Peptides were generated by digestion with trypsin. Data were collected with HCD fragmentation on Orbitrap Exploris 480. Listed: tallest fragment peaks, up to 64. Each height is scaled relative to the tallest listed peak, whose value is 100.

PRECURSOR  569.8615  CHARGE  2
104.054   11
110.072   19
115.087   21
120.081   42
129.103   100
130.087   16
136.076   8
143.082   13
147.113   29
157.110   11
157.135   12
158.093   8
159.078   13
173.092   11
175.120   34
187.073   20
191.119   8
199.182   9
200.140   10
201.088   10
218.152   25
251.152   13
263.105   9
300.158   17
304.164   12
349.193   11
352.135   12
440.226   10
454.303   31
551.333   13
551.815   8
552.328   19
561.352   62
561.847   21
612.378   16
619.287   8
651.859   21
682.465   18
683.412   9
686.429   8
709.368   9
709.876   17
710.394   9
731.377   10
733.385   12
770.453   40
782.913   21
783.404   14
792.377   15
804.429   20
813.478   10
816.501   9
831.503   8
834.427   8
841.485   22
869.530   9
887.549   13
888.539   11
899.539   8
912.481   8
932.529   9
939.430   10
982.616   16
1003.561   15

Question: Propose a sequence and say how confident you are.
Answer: {"RIVLLSPQGR": "99%"}

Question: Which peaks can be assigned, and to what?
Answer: 157.110 y(1)-H2O, 158.093 y(1)-NH3, 175.120 y(1), 440.226 y(4)-NH3, 561.352 precursor-NH3++, 682.465 b(6), 770.453 y(7), 869.530 y(8), 982.616 y(9)
Apparently also in the isolation window: DALASASAPPIK, charge 2, m/z 570.82; its peaks: 147.113 y(1), 187.073 b(2), 300.158 b(3), 454.303 y(4), 612.378 y(6), 683.412 y(7), 841.485 y(9)